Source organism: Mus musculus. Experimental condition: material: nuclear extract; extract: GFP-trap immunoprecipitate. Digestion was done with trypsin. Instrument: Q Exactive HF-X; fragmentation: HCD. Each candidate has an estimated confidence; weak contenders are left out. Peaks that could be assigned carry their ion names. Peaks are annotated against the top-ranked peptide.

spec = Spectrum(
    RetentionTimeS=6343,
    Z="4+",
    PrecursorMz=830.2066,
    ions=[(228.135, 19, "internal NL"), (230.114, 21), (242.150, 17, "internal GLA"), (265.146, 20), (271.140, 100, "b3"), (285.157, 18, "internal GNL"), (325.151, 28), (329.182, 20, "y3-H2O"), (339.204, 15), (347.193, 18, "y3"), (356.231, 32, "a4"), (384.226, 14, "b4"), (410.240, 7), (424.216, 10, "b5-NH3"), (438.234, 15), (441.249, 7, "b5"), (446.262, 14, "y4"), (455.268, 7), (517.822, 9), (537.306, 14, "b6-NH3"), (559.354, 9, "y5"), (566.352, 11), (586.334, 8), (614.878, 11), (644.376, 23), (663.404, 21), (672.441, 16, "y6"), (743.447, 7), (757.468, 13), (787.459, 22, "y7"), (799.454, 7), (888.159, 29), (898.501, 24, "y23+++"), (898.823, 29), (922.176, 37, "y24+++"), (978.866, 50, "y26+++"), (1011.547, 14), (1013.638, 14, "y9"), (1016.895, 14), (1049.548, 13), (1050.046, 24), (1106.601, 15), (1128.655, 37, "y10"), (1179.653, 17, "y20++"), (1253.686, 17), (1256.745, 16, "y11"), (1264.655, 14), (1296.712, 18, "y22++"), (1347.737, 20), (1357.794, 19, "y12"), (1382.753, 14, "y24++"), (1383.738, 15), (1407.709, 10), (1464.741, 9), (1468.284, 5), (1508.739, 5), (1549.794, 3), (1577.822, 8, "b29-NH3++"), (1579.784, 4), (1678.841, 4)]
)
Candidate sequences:
1. VGNLGLATSFFNERNINITKDLLDLLVEAK [50%]
2. VGNLGLATSFFNERNLNITKDLLDLLVEAK [50%]
Measured neutral mass: 3316.797 Da